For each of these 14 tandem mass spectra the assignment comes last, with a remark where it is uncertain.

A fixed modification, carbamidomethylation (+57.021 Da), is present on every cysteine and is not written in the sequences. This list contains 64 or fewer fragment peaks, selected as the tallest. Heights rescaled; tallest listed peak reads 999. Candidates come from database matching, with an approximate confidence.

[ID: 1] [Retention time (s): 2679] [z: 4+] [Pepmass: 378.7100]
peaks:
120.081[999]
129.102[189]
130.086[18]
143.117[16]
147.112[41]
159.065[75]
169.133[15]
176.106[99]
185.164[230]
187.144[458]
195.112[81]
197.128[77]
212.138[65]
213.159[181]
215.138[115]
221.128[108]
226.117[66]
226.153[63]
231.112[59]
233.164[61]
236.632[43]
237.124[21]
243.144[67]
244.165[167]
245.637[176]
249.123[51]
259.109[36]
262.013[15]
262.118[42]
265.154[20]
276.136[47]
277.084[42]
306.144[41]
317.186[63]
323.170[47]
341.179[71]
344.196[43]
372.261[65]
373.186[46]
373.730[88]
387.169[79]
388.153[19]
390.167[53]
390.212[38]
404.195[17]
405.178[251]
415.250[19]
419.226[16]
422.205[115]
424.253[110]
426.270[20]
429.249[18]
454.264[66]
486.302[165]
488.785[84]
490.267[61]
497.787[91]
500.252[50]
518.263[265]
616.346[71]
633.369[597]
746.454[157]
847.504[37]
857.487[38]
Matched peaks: y1+ = 147.112, y2+ = 244.165, y3+ = 372.261, y4+ = 486.302, y5+ = 633.369, y5++ = 317.186, y6+ = 746.454, y6++ = 373.730, y7+ = 847.504, y7++ = 424.253, y8++ = 497.787, b2+ = 276.136, b3+ = 405.178, b4+ = 518.263, y1-H2O+ = 129.102, y1-NH3+ = 130.086, y2-H2O+ = 226.153, y5-NH3+ = 616.346, y7-H2O++ = 415.250, y8-H2O++ = 488.785, b2-CH4SO+ = 212.138, b2-NH3+ = 259.109, b3-CH4SO+ = 341.179, b3-H2O+ = 387.169, b3-NH3+ = 388.153, b4-CH4SO+ = 454.264, b4-H2O+ = 500.252, a4+ = 490.267, int. TL-CO = 187.144, int. TL-H2O = 197.128, int. TL = 215.138, int. FT-CO = 221.128, int. FT-H2O = 231.112, int. NK = 243.144, int. FT = 249.123, int. FN = 262.118, int. M[Oxidation]E = 277.084, int. M[Oxidation]EI = 390.167, int. FNK = 390.212, Imm-F = 120.081
Peptide: KM[Oxidation]EIFTLFNKPK (0.99)

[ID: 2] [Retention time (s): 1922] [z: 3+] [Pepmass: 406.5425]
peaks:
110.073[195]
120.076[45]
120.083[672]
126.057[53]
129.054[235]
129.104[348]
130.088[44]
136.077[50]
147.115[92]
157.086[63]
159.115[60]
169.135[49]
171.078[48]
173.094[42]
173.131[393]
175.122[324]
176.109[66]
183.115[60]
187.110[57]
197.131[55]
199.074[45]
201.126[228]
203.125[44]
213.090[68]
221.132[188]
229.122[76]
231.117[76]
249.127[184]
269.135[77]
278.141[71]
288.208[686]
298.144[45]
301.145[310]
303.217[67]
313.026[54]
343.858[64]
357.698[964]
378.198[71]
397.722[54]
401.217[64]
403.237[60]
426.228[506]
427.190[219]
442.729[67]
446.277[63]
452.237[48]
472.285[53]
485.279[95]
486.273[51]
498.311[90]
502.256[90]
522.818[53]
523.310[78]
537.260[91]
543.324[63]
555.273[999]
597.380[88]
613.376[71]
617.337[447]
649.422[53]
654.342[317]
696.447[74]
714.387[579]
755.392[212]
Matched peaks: y1+ = 175.122, y2+ = 288.208, y3+ = 403.237, y5+ = 617.337, y6+ = 714.387, y6++ = 357.698, y4-NH3+ = 485.279, b2-CH4SO+ = 213.090, int. PDVD = 427.190
Peptide: EM[Oxidation]KVPDVDIR (0.98)

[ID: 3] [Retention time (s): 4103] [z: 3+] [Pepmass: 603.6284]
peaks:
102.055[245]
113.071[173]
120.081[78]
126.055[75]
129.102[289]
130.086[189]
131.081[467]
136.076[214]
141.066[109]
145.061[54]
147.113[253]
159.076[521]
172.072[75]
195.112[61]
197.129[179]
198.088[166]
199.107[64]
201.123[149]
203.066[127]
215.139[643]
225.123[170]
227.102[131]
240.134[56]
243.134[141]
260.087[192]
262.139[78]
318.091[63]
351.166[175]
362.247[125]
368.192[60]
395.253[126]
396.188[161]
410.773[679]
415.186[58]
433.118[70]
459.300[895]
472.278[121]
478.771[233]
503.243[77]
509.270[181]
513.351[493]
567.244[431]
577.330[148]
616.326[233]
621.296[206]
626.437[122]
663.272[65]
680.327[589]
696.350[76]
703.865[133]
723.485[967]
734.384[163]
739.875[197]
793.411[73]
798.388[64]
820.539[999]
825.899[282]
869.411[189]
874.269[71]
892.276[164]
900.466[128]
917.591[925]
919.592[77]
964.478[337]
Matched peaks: y1+ = 147.113, y4+ = 513.351, y5+ = 626.437, y6+ = 723.485, y6++ = 362.247, y7+ = 820.539, y7++ = 410.773, y8+ = 917.591, y8++ = 459.300, y13++ = 739.875, y15++ = 825.899, y16++ = 869.411, b2+ = 159.076, b9+ = 892.276, y1-H2O+ = 129.102, y1-NH3+ = 130.086, b2-H2O+ = 141.066, b3-H2O+ = 198.088, b9-H2O+ = 874.269, a2+ = 131.081, int. SG = 145.061, int. PP = 195.112, int. EP-CO = 199.107, int. DS = 203.066, int. EP = 227.102, int. SGD = 260.087, int. DSD = 318.091, int. DSDD = 433.118, Imm-E = 102.055
Peptide: ASGDSDDDEPPPLPRLK (0.99)

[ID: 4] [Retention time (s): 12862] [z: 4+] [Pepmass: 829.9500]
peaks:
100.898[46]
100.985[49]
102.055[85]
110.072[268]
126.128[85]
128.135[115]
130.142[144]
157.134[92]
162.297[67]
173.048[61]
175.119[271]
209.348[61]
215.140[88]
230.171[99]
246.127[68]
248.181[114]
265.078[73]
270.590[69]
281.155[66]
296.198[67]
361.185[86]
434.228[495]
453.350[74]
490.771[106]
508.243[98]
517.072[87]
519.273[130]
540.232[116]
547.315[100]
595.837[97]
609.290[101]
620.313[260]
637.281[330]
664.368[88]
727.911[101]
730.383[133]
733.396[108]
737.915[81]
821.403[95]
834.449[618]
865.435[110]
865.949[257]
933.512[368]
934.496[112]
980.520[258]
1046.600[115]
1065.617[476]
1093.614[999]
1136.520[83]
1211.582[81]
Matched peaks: y1+ = 175.119, y4+ = 519.273, y5+ = 620.313, y6+ = 733.396, y7+ = 834.449, y8+ = 933.512, y9+ = 1046.600, b6+ = 730.383, b7++ = 434.228, b8+ = 980.520, b8++ = 490.771, b9+ = 1093.614, b9++ = 547.315, b10++ = 595.837, b15++ = 865.435, a9+ = 1065.617, int. TL = 215.140, int. PPPSE = 508.243, int. PPSEE = 540.232, int. PPPSEE = 637.281, Imm-E = 102.055, Imm-H = 110.072
Peptide: TFRPEVHLLPPPSEELALNELVTLTCLAR at M+1 (0.85); other (0.15)

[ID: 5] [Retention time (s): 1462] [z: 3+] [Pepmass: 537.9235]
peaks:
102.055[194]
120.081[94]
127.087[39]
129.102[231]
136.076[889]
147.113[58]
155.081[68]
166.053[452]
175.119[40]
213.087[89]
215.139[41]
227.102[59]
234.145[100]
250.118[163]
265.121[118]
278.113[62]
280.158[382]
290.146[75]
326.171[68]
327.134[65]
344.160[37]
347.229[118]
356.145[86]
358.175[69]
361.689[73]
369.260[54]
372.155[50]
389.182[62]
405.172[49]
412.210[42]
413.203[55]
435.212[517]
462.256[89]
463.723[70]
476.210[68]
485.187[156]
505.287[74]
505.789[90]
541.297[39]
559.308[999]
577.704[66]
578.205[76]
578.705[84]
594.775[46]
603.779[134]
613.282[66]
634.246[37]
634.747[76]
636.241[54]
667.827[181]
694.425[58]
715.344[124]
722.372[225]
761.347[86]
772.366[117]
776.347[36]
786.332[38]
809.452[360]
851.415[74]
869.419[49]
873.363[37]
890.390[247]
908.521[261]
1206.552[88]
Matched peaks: y1+ = 147.113, y2+ = 234.145, y3+ = 347.229, y4+ = 462.256, y5+ = 559.308, y5++ = 280.158, y6+ = 722.372, y6++ = 361.689, y7+ = 851.415, y10+ = 1206.552, y10++ = 603.779, y11++ = 667.827, b2+ = 278.113, b6+ = 761.347, b7+ = 890.390, y1-H2O+ = 129.102, y5-H2O+ = 541.297, y10-H2O++ = 594.775, b3-NH3+ = 389.182, b7-NH3+ = 873.363, a2+ = 250.118, int. PD = 213.087, int. PE = 227.102, int. PDL = 326.171, int. PEE = 356.145, int. PDLS = 413.203, int. PEEE = 485.187, Imm-E = 102.055, Imm-Y = 136.076
Peptide: NYKPEEEYPDLSK (0.99)

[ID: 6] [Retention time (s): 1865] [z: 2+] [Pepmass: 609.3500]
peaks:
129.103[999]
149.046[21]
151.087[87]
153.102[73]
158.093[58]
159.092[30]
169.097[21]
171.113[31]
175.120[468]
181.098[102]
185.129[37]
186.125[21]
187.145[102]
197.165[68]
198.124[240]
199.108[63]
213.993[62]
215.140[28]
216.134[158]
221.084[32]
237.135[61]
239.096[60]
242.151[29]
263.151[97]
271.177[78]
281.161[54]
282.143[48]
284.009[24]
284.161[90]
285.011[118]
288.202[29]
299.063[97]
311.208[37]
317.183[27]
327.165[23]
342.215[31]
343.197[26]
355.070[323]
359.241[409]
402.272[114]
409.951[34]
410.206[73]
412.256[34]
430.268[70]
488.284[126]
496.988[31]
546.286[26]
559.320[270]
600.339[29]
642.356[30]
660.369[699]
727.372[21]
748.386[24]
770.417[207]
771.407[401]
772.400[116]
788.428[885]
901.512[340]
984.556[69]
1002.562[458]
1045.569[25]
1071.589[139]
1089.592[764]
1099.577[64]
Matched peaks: y1+ = 175.120, y2+ = 288.202, y3+ = 359.241, y4+ = 488.284, y5+ = 559.320, y6+ = 660.369, y7+ = 788.428, y8+ = 901.512, y9+ = 1002.562, y10+ = 1089.592, b2+ = 216.134, b3+ = 317.183, b4+ = 430.268, y1-NH3+ = 158.093, y2-NH3+ = 271.177, y3-NH3+ = 342.215, y7-H2O+ = 770.417, y7-NH3+ = 771.407, y9-H2O+ = 984.556, y10-H2O+ = 1071.589, b2-H2O+ = 198.124, b2-NH3+ = 199.108, b4-H2O+ = 412.256, a4+ = 402.272, parent-H2O++ = 600.339, int. AL = 185.129, int. TI-CO = 187.145, int. TI = 215.140, int. IQ = 242.151, int. TIQ = 343.197
Peptide: KSTIQTAEALR (0.99)

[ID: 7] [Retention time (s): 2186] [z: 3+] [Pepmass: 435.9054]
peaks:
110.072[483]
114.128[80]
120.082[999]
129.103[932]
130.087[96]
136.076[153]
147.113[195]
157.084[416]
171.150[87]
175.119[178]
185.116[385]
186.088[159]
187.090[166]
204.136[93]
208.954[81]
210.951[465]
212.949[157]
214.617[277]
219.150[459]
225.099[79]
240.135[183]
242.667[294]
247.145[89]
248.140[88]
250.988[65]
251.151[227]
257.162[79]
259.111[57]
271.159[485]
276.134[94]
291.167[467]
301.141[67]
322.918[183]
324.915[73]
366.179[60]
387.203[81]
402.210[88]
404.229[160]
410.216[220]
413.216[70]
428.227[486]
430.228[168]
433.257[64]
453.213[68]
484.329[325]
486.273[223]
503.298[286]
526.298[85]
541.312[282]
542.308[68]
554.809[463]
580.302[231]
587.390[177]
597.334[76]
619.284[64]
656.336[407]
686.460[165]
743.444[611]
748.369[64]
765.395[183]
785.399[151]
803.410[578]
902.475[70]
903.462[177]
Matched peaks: y1+ = 147.113, y2+ = 204.136, y3+ = 291.167, y4+ = 428.227, y4++ = 214.617, y5+ = 541.312, y5++ = 271.159, y6+ = 656.336, y7+ = 803.410, y7++ = 402.210, y8+ = 902.475, b2+ = 257.162, b3+ = 404.229, b4+ = 503.298, b6+ = 765.395, b10++ = 580.302, y1-H2O+ = 129.103, y1-NH3+ = 130.087, y4-H2O+ = 410.216, y7-H2O+ = 785.399, b2-NH3+ = 240.135, b3-NH3+ = 387.203, b4-NH3+ = 486.273, b6-NH3+ = 748.369, parent-NH3+++ = 430.228, int. FV-CO = 219.150, int. HS = 225.099, int. FV = 247.145, int. QF-CO = 248.140, int. LH = 251.151, int. QF = 276.134, int. DLH = 366.179, int. DLHS = 453.213, Imm-H = 110.072, Imm-F = 120.082
Peptide: KQFVFDLHSGK (0.99)

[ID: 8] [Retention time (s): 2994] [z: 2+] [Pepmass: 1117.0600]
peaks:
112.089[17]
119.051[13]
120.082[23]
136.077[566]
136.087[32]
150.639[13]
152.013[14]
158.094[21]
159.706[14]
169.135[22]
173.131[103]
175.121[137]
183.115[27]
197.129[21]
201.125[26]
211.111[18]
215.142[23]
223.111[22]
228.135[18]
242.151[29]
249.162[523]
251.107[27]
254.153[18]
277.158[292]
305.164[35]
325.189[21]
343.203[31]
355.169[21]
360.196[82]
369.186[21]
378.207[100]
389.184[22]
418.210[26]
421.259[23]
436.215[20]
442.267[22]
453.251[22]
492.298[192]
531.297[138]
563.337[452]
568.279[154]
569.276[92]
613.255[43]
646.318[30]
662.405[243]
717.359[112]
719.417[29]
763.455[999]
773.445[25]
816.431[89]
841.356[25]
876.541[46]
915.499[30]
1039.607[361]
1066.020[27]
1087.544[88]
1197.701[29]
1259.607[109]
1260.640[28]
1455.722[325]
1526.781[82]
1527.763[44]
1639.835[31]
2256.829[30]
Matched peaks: y1+ = 175.121, y3+ = 421.259, y4+ = 492.298, y5+ = 563.337, y6+ = 662.405, y7+ = 763.455, y8+ = 876.541, y9+ = 1039.607, y13++ = 773.445, y1-NH3+ = 158.094, y2-NH3+ = 305.164, int. TV-CO = 173.131, int. TV-H2O = 183.115, int. LT-H2O = 197.129, int. TV = 201.125, int. LT = 215.142, int. VAA = 242.151, int. YL-CO = 249.162, int. YL = 277.158, int. TVAA = 343.203, int. YLT-H2O = 360.196, int. YLT = 378.207, Imm-R-NH3 = 112.089, Imm-F = 120.082, Imm-Y = 136.077
Peptide: [Acetyl]-MAACDPRHGRYLTVAAVFR (0.90)

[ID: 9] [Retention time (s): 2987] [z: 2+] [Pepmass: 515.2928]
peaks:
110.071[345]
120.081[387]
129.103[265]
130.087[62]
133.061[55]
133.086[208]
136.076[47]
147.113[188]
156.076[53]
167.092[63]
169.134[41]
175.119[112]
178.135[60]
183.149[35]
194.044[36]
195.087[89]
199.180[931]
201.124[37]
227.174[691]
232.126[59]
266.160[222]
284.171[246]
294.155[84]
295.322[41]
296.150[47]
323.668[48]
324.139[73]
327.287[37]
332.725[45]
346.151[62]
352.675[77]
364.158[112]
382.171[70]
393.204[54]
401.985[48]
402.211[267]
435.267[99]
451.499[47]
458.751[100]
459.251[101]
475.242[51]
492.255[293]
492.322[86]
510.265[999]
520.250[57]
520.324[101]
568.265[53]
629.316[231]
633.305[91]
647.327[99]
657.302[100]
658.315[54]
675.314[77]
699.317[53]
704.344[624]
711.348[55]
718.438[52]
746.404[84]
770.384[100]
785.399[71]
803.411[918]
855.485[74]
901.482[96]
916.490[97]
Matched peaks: y1+ = 147.113, y2+ = 284.171, y4+ = 510.265, y5+ = 647.327, y6+ = 704.344, y6++ = 352.675, y7+ = 803.411, y7++ = 402.211, y8+ = 916.490, y8++ = 458.751, b2+ = 227.174, b5+ = 520.324, y1-H2O+ = 129.103, y1-NH3+ = 130.087, y2-H2O+ = 266.160, y4-H2O+ = 492.255, y5-H2O+ = 629.316, y7-H2O+ = 785.399, y7-H2O++ = 393.204, a2+ = 199.180, int. GH-CO = 167.092, int. GH = 195.087, int. VGH = 294.155, int. HPE-H2O = 346.151, int. HPE = 364.158, Imm-H = 110.071, y8++ M+1 = 459.251
Peptide: LLVGHPEHK (0.99)

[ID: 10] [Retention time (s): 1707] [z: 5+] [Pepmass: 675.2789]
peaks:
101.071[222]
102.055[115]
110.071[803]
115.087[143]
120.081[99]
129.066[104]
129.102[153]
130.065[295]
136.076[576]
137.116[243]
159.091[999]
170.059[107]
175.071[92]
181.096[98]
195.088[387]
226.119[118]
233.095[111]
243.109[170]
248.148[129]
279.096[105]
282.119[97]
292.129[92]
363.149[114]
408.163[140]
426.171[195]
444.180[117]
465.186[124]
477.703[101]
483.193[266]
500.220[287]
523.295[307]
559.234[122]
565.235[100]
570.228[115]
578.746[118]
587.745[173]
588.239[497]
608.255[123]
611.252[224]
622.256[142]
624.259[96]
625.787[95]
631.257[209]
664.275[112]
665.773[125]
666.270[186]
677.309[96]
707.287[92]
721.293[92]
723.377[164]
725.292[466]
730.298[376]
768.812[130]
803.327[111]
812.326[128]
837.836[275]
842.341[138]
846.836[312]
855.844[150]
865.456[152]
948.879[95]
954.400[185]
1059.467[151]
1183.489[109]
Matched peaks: y2+ = 243.109, y5+ = 444.180, y7+ = 588.239, y8+ = 725.292, y8++ = 363.149, y10+ = 954.400, y10++ = 477.703, y11++ = 559.234, y12++ = 587.745, y13++ = 631.257, b2+ = 195.088, b3+ = 282.119, b5+ = 426.171, b6+ = 483.193, b7+ = 611.252, b10+ = 842.341, b13+ = 1183.489, b16++ = 768.812, b17++ = 812.326, b18++ = 855.844, b19++ = 948.879, y7-H2O+ = 570.228, y8-H2O+ = 707.287, y12-H2O++ = 578.746, y13-H2O++ = 622.256, y14-H2O++ = 665.773, y14-NH3++ = 666.270, y15-NH3++ = 730.298, b5-H2O+ = 408.163, b6-H2O+ = 465.186, b6-H2O++ = 233.095, b17-H2O++ = 803.327, b18-H2O++ = 846.836, int. SS = 175.071, int. SGF = 292.129, Imm-Q = 101.071, Imm-E = 102.055, Imm-H = 110.071, Imm-F = 120.081, Imm-Y = 136.076, Imm-W = 159.091
Peptide: HGSGSGQSSGFGHHESSSWQSSGYTQHGSGSGHS (0.99)

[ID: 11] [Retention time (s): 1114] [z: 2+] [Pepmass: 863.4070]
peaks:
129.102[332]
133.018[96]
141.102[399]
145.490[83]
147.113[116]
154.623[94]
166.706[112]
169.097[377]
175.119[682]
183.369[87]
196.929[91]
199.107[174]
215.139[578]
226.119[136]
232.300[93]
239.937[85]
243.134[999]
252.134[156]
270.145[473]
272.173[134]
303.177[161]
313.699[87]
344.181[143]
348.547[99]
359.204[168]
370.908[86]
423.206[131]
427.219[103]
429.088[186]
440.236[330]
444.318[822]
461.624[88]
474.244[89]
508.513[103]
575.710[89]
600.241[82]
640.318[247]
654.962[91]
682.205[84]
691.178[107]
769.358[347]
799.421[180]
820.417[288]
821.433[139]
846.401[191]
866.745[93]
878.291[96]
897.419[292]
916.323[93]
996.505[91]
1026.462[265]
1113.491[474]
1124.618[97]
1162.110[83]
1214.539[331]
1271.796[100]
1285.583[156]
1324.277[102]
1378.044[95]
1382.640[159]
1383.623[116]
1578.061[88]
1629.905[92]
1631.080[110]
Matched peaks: y1+ = 175.119, y2+ = 303.177, y3+ = 440.236, y5+ = 640.318, y6+ = 769.358, y7+ = 897.419, y8+ = 1026.462, y9+ = 1113.491, y10+ = 1214.539, y11+ = 1285.583, y12+ = 1382.640, b2+ = 243.134, b3+ = 344.181, y3-NH3+ = 423.206, a2+ = 215.139, int. PA-CO = 141.102, int. PA = 169.097, int. TP = 199.107, int. TPA-H2O = 252.134, int. TPA = 270.145
Peptide: LETPATSEQEAEHQR (0.99)

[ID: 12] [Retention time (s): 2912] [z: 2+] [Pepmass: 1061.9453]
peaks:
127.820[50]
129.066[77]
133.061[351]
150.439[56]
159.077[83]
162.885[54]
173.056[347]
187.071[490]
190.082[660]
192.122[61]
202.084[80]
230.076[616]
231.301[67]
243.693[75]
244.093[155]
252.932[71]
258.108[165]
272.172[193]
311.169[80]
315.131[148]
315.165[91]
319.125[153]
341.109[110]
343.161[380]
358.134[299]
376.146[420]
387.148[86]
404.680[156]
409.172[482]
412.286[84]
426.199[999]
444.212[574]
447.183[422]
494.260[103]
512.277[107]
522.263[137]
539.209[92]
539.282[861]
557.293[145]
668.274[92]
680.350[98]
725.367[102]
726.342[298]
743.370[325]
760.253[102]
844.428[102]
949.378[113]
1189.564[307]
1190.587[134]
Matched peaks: y1+ = 133.061, y2+ = 190.082, y3+ = 319.125, y4+ = 376.146, y5+ = 447.183, b2+ = 230.076, b3+ = 343.161, b4+ = 444.212, b5+ = 557.293, b6+ = 743.370, y2-NH3+ = 173.056, y4-H2O+ = 358.134, b4-H2O+ = 426.199, b5-H2O+ = 539.282, b6-H2O+ = 725.367, b6-NH3+ = 726.342, a2+ = 202.084, a3+ = 315.165, int. AG = 129.066, int. GE-CO = 159.077, int. GE = 187.071, int. DQ = 244.093, int. EAG = 258.108, int. AGEG = 315.131, int. EEAG = 387.148
Peptide: DNLTLWTSDQQDEEAGEGN at M+1 (0.90)

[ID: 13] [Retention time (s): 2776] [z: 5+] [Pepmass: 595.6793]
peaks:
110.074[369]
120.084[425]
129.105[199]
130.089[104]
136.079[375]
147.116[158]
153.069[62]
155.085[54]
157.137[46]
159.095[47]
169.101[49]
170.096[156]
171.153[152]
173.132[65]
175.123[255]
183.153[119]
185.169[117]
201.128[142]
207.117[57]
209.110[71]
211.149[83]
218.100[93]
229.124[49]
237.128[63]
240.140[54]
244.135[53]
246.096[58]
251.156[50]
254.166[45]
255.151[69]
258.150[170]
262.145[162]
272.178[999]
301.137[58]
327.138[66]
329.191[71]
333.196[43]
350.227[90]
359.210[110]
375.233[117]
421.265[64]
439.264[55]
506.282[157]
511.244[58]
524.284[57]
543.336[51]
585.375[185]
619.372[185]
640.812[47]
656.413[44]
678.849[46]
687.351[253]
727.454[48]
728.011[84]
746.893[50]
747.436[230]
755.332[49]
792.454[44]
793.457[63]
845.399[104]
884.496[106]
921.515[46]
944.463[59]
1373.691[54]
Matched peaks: y3+ = 359.210, y4+ = 506.282, Imm-H = 110.074, Imm-F = 120.084
Peptide: [Acetyl]-GSSPFFERSGLAYCPNDYHQLFSPR (0.60); other (0.40)

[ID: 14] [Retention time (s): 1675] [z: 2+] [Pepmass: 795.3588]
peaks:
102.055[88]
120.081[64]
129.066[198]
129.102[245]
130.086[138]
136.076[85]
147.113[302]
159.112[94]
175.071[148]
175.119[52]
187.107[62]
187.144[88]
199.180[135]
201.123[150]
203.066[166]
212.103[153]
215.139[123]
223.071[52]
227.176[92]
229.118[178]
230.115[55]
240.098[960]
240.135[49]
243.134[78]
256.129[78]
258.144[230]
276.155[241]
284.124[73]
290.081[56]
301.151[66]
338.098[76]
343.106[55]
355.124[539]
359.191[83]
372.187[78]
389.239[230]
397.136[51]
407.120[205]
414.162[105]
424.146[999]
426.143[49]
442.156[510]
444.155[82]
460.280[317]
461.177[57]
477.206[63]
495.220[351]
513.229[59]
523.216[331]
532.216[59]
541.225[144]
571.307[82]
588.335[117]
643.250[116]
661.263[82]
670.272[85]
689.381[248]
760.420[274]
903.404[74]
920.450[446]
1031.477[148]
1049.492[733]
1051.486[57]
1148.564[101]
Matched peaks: y1+ = 147.113, y2+ = 276.155, y3+ = 389.239, y4+ = 460.280, y5+ = 588.335, y6+ = 689.381, y7+ = 760.420, y8+ = 920.450, y9+ = 1049.492, y10+ = 1148.564, b2+ = 240.098, b3+ = 355.124, b4+ = 442.156, b5+ = 541.225, b6+ = 670.272, y1-H2O+ = 129.102, y1-NH3+ = 130.086, y2-H2O+ = 258.144, y5-NH3+ = 571.307, y9-H2O+ = 1031.477, b2-NH3+ = 223.071, b3-NH3+ = 338.098, b4-H2O+ = 424.146, b5-H2O+ = 523.216, a2+ = 212.103, a4+ = 414.162, a5+ = 513.229, int. SV-CO = 159.112, int. DS-CO = 175.071, int. SV = 187.107, int. VE-CO = 201.123, int. DS = 203.066, int. LE-CO = 215.139, int. VE = 229.118, int. TQ = 230.115, int. LE = 243.134, int. EC = 290.081, int. ATQ = 301.151, int. ATQA = 372.187, int. CATQ = 461.177, Imm-E = 102.055
Peptide: [Gln->pyro-Glu]-QQDSVECATQALEK (0.99)

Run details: The sample comes from Homo sapiens. The data were collected using HCD fragmentation.